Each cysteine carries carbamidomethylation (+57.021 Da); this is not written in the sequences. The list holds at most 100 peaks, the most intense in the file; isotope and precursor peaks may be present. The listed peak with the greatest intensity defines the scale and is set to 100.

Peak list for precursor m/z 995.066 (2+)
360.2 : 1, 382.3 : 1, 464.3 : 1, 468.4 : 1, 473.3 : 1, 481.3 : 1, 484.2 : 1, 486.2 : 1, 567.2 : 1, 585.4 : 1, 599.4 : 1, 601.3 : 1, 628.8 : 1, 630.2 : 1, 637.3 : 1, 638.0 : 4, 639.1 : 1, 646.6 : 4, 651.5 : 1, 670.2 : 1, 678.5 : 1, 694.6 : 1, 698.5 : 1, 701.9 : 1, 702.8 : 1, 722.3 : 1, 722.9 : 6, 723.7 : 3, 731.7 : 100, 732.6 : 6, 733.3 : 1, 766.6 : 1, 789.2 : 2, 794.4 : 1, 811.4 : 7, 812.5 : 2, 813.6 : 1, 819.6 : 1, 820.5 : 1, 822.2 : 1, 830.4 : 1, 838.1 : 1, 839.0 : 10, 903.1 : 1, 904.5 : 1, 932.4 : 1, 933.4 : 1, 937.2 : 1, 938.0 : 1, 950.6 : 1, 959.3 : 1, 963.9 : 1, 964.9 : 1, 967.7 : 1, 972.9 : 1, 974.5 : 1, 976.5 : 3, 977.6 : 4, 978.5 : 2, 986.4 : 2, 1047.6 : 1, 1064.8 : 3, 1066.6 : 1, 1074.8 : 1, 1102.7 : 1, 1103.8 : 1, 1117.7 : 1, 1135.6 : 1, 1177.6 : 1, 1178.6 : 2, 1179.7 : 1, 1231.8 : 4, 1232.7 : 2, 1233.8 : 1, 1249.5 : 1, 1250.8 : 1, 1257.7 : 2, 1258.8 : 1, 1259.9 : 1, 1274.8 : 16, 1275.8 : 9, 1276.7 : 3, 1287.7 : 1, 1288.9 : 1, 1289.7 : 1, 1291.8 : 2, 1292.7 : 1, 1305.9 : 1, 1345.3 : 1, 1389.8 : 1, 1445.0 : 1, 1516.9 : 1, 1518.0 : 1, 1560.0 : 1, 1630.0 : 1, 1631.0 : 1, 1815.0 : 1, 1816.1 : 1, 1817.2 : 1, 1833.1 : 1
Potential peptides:
1) LAEVN[Deamidated]GIPLNRPLQIGQR [fairly confident]
Mods: deamidation on N5 | Explained intensity: 54% | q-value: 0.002 | Organism: Thermaerobacillus caldiproteolyticus | Observed mass: 1988.117 Da | Stretches of unproven order: L1-N5, G6-I7, P8-R11, P12-R18
Peak annotations: 811.4 [y7] | 646.6 [y11^2] | 731.7 [y13^2] | 1178.6 [b11] | 1274.8 [y11-NH3] | 1257.7 [b12-H2O] | 812.5 [y7 M+1] | 1179.7 [b11 M+1] | 1258.8 [b12-H2O M+1]

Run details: Origin (species): Thermaerobacillus caldiproteolyticus. Conditions of this sample: strain: 1A02591; material: culture supernatant (secretome); medium: casein medium (0.3% casein, 0.2% yeast extract, artificial seawater, pH 7.5); time: 12 h growth at 55°C; extract: TCA/acetone precipitated proteins, trypsin digest; genome: JAEILW000000000. Cleaved with trypsin. These are CID spectra acquired on LTQ Orbitrap Elite. Expect fragment mass errors of up to 0.5 m/z.